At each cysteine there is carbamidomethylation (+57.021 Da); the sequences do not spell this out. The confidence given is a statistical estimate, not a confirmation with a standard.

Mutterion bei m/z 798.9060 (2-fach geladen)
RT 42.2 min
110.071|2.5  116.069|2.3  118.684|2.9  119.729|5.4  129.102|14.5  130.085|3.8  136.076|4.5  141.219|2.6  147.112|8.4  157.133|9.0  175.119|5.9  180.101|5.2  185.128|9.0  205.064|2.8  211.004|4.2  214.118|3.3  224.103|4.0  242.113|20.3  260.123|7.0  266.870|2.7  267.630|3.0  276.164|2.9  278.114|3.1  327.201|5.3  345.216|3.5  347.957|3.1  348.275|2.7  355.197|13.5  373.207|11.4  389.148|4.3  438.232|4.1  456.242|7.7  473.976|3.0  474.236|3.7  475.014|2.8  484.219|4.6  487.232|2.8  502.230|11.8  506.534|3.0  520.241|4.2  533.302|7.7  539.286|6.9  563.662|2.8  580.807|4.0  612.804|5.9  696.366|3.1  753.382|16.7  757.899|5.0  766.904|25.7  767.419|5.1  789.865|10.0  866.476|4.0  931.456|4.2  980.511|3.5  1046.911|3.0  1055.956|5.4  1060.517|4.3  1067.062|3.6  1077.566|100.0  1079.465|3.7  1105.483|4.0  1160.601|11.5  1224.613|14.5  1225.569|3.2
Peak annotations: 147.112 -> y1 +K; 533.302 -> y5; 696.366 -> y6 +Y; 753.382 -> y7 +G; 866.476 -> y8 +I; 980.511 -> y9 +N; 1077.566 -> y10 +P; 539.286 -> y10^2+; 612.804 -> y11^2+ +M(ox); 260.123 -> b3 +GTT; 373.207 -> b4 +L; 520.241 -> b5 +M(ox); 129.102 -> y1-H2O; 130.085 -> y1-NH3; 1160.601 -> y11-CH4SO; 580.807 -> y11-CH4SO^2+; 242.113 -> b3-H2O; 355.197 -> b4-H2O; 456.242 -> b5-CH4SO; 502.230 -> b5-H2O; 766.904 -> p-CH4SO^2+; 278.114 -> int(GYG); 136.076 -> imm. Y
Best hit: GTTLM(ox)PNIGYGSNKK
Certainty: 0.99
PTMs: oxidation on M5; Calculated monoisotopic mass: 1595.7977 Da; Precursor mass error: -0.2 ppm; Explained intensity: 63%; Bond coverage: 9 of 14; Source protein: Ribosomal protein L32e (AXG93_4875s1540, A0A176WNJ9); Residues: 49-63

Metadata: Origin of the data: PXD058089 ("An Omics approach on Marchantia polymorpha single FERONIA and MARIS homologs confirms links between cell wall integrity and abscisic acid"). The sample under study is from Marchantia polymorpha. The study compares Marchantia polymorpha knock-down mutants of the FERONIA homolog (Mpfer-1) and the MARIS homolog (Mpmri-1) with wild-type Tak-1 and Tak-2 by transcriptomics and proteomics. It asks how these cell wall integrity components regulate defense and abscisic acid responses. Sample details: run type: fraction series; material: thallus with rhizoids; pooled conditions: Tak-1, Tak-2, Mpfer-1, Mpmri-1; extract: strong cation exchange fractionation; fraction: SCX fraction 7. The protein sample was treated with trypsin for digestion. Instrument: Q Exactive Plus; fragmentation: HCD.